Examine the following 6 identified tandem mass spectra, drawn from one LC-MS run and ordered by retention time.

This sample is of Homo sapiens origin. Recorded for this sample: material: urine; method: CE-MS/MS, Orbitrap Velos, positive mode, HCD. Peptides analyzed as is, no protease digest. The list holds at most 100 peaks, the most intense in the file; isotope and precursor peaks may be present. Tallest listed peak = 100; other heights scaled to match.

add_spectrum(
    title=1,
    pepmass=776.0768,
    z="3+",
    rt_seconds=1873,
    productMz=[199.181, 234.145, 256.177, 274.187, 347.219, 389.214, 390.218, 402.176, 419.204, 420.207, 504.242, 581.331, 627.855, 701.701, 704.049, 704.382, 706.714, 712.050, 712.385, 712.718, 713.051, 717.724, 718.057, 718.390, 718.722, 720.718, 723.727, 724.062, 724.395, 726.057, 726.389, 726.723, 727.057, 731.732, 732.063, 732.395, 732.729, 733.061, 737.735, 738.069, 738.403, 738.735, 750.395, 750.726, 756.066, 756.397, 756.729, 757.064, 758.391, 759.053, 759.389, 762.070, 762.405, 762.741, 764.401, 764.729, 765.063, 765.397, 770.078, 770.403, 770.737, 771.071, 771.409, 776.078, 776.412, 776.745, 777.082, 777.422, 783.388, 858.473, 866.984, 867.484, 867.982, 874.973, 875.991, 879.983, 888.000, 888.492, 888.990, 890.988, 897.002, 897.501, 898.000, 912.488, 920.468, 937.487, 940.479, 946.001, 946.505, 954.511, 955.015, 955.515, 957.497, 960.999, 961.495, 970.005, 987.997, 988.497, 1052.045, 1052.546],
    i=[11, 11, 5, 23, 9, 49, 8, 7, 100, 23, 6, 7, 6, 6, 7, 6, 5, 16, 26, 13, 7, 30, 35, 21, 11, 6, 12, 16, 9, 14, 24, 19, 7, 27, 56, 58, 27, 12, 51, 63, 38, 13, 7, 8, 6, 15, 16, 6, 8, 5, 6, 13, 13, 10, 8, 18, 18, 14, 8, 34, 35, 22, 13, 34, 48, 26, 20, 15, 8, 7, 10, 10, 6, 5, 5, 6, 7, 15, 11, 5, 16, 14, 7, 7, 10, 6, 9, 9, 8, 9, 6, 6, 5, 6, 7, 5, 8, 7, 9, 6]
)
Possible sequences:
  RFDPVRGEVPPRYPRDVRD: very likely, 90%
Marked peaks:
y3	389.214
y3 13C	390.218
b3-NH3	402.176
b3	419.204
b3 13C	420.207
y4	504.242
prec-H2O³⁺	770.078
prec-NH3³⁺	770.403
prec-NH3³⁺ 13C	770.737
prec-NH3³⁺ 13C2	771.071
prec-NH3³⁺ 13C3	771.409
prec³⁺	776.078
prec³⁺ 13C	776.412
prec³⁺ 13C2	776.745
prec³⁺ 13C3	777.082
y7	920.468
b8-NH3	940.479
y16-NH3²⁺	946.001
y16-NH3²⁺ 13C	946.505
y16²⁺	954.511
y16²⁺ 13C	955.015
y16²⁺ 13C2	955.515
b8	957.497
b16-NH3²⁺	960.999
b16-NH3²⁺ 13C	961.495

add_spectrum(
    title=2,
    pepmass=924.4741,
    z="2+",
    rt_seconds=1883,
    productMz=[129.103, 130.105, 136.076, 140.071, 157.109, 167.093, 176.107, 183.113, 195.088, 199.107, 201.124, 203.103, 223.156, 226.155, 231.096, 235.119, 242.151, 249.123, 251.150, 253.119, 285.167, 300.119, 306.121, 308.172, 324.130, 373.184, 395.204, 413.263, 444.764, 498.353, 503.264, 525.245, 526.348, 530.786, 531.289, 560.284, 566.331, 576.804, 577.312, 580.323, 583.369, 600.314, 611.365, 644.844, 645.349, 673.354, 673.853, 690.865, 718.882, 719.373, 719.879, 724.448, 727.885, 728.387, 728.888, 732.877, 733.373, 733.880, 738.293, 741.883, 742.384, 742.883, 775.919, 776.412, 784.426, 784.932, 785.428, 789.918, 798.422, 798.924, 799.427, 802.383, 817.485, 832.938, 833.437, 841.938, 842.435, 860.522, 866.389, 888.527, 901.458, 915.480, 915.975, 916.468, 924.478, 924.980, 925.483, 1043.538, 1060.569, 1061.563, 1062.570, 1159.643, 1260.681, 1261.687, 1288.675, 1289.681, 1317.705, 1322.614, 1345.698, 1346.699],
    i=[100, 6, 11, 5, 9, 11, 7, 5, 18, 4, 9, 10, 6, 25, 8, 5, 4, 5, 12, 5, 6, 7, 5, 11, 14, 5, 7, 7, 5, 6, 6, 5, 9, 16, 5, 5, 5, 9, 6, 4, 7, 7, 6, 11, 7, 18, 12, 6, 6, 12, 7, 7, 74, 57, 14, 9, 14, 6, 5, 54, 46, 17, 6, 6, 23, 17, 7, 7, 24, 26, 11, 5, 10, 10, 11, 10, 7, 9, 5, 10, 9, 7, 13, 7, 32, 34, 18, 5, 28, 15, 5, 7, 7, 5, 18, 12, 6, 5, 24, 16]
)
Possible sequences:
  RQKLGPHAGDVEGHLSF: very likely, 90%
Marked peaks:
y2	253.119
b2	285.167
internal EGH-H2O	306.121
internal GHL	308.172
internal EGH	324.130
internal GHLS	395.204
b3	413.263
b8²⁺	444.764
a4	498.353
y4	503.264
b4	526.348
b10²⁺	530.786
b10²⁺ 13C	531.289
y5	560.284
b11²⁺	580.323
b5	583.369
b12²⁺	644.844
b12²⁺ 13C	645.349
b13²⁺	673.354
b13²⁺ 13C	673.853
b14-H2O²⁺	732.877
b14-NH3²⁺	733.373
b14-NH3²⁺ 13C	733.880
b14²⁺	741.883
b14²⁺ 13C	742.384
b14²⁺ 13C2	742.883
b15-NH3²⁺	789.918
b15²⁺	798.422
b15²⁺ 13C	798.924
b15²⁺ 13C2	799.427
b7	817.485
b16-H2O²⁺	832.938
b16-NH3²⁺	833.437
b16²⁺	841.938
b16²⁺ 13C	842.435
a8	860.522
b8	888.527
prec-H2O²⁺	915.480
prec-NH3²⁺	915.975
prec²⁺	924.478
prec²⁺ 13C	924.980
prec²⁺ 13C2	925.483
b10-NH3	1043.538
b10	1060.569
b10 13C	1061.563
b10 13C2	1062.570
b11	1159.643
a12	1260.681
a12 13C	1261.687
b12	1288.675
b12 13C	1289.681
a13	1317.705
y13	1322.614
b13	1345.698
b13 13C	1346.699

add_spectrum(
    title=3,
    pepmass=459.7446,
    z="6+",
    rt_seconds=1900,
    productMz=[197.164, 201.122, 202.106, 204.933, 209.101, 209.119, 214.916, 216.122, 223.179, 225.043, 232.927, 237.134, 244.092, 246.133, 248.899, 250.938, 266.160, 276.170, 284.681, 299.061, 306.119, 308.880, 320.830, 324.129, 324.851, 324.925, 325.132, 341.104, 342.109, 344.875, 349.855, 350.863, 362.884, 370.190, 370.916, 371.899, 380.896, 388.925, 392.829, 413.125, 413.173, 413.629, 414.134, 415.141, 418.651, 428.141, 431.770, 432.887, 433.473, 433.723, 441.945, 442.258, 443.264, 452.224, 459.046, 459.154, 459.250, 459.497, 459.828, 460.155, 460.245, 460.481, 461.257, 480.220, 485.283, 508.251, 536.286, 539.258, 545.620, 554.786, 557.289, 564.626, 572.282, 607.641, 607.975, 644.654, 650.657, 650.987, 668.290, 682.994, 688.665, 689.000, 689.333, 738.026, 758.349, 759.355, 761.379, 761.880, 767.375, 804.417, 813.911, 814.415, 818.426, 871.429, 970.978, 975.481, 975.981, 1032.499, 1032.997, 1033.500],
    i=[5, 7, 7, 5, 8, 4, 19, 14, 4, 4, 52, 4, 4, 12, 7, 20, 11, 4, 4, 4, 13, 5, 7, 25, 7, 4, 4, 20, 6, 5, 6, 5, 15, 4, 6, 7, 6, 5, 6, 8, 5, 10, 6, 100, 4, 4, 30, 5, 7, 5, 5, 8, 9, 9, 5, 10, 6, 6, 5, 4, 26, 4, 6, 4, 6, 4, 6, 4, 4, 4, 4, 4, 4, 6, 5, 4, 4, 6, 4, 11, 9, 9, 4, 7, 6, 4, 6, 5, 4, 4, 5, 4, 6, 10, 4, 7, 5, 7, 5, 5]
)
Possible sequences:
  DAHKSEVAHRFKDLGEENFKALVL: very likely, 90%
Marked peaks:
b3-H2O	306.119
b3	324.129
b3 13C	325.132
b4	452.224
b5	539.258
b14³⁺	545.620
b10-H2O²⁺	557.289
b15³⁺	564.626
b16³⁺	607.641
b16³⁺ 13C	607.975
b17³⁺	650.657
b17³⁺ 13C	650.987
b6	668.290
b18³⁺	688.665
b18³⁺ 13C	689.000
b18³⁺ 13C2	689.333
b13²⁺	761.379
b13²⁺ 13C	761.880
b7	767.375
b9	975.481
b18²⁺	1032.499
b18²⁺ 13C	1032.997
b18²⁺ 13C2	1033.500

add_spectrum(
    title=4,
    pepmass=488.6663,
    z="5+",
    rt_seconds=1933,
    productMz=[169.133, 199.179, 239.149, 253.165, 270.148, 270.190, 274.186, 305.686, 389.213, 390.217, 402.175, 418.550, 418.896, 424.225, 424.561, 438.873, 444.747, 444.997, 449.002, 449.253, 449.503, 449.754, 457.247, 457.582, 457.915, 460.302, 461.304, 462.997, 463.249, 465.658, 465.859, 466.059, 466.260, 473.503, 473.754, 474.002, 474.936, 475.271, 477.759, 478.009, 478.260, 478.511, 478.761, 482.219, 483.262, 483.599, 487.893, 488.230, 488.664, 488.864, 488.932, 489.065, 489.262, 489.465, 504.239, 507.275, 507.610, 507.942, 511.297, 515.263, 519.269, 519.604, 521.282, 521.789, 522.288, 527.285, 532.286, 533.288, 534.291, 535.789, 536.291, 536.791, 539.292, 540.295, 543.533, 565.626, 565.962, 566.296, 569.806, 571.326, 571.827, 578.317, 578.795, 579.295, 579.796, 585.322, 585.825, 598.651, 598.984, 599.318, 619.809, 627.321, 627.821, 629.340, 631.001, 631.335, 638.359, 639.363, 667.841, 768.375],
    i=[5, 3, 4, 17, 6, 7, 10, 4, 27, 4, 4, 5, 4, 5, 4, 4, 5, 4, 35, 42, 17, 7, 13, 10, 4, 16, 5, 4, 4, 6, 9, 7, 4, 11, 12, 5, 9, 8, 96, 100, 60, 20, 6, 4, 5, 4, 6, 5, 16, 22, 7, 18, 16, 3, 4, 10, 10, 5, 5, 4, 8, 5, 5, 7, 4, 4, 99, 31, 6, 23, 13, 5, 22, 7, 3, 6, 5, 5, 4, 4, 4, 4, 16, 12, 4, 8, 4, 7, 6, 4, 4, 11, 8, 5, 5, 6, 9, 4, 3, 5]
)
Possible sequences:
  LRFDPVRGEVPPRYPRDVRD: near certain, 99%
Marked peaks:
b2-NH3	253.165
b2	270.190
y3	389.213
y3 13C	390.217
y10³⁺	424.225
y10³⁺ 13C	424.561
y11³⁺	457.247
y11³⁺ 13C	457.582
y11³⁺ 13C2	457.915
prec⁵⁺	488.664
prec⁵⁺ 13C	488.864
prec⁵⁺ 13C2	489.065
prec⁵⁺ 13C3	489.262
y4	504.239
b4-NH3	515.263
y13³⁺	519.269
y13³⁺ 13C	519.604
b4	532.286
b4 13C	533.288
b4 13C2	534.291
b9²⁺	535.789
b9²⁺ 13C	536.291
b9²⁺ 13C2	536.791
internal PVRGE	539.292
internal PVRGE 13C	540.295
y9-NH3²⁺	578.795
y9-NH3²⁺ 13C	579.295
y9-NH3²⁺ 13C2	579.796
b10²⁺	585.322
b10²⁺ 13C	585.825
y10-NH3²⁺	627.321
y10-NH3²⁺ 13C	627.821
b5	629.340
internal PVRGEV	638.359
internal PVRGEV 13C	639.363

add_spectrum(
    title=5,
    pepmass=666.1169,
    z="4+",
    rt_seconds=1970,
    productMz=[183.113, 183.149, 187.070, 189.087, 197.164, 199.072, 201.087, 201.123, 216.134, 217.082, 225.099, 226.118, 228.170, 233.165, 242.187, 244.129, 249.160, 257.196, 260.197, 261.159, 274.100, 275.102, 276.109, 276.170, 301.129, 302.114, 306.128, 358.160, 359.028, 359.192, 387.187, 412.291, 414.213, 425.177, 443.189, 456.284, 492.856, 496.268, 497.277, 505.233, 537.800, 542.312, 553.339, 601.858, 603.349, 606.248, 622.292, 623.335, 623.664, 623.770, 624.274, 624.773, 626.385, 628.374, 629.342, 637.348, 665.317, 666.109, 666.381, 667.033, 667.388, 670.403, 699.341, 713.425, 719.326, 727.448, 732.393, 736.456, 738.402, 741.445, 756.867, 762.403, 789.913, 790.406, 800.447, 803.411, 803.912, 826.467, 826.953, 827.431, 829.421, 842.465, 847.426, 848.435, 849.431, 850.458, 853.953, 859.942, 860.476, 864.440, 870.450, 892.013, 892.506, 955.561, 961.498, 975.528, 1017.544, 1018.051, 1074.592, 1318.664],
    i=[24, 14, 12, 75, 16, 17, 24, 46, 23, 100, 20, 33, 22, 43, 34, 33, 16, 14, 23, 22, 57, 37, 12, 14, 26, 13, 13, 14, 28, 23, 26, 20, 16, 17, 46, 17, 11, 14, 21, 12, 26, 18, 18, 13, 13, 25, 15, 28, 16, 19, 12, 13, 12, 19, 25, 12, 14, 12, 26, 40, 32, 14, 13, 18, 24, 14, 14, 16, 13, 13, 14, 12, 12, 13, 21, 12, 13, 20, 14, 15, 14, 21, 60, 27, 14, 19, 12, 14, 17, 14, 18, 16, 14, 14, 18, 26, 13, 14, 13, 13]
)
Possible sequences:
  LSEGLKLVDKFLEDVKKLYHSEA: near certain, 99%
Marked peaks:
b2-H2O	183.113
y2-H2O	201.087
b2	201.123
internal SEG	274.100
y3	306.128
internal LED	358.160
a4	359.192
b4	387.187
internal GLKL	412.291
internal LYH	414.213
y4-H2O	425.177
y4	443.189
internal KLVD	456.284
y9²⁺	537.800
y5	606.248
b6	628.374
y6	719.326
b7	741.445
y13²⁺	789.913
y7-H2O	829.421
y7	847.426
y7 13C	848.435
y7 13C2	849.431
y14²⁺	853.953
b9	955.561
y8	975.528
y17²⁺	1017.544
y17²⁺ 13C	1018.051
y9	1074.592
y11	1318.664

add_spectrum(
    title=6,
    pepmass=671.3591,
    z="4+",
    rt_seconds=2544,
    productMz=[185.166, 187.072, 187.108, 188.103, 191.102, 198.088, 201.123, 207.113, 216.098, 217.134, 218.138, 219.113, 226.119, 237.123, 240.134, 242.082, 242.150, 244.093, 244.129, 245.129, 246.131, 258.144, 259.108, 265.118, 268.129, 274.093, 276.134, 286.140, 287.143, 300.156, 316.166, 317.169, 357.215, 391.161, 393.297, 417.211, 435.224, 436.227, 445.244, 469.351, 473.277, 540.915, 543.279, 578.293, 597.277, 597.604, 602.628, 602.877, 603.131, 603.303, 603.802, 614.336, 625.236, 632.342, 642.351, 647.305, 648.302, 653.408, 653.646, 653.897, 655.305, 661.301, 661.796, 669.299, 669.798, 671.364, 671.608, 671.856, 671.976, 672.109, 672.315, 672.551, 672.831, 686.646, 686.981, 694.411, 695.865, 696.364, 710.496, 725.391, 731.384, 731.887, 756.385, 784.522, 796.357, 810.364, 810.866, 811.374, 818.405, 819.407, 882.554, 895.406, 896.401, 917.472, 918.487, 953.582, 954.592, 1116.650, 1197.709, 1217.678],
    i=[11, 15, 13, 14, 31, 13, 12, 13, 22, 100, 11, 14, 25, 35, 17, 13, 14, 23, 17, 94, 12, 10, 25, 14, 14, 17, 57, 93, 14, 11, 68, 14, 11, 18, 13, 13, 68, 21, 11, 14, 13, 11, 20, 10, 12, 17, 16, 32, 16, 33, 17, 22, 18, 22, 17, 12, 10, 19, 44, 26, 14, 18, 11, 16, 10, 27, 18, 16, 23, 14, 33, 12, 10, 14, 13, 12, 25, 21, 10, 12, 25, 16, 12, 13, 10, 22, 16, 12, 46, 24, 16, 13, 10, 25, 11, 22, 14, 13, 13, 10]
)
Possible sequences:
  FQDKLGEVNTYAGDLQKKLVPFAT: very likely, 90%
Marked peaks:
y2	191.102
b2-NH3	259.108
b2	276.134
b3	391.161
y4-H2O	417.211
y4	435.224
y4 13C	436.227
b5-H2O	614.336
b5	632.342
prec⁴⁺	671.364
b7	818.405
b7 13C	819.407
b8	917.472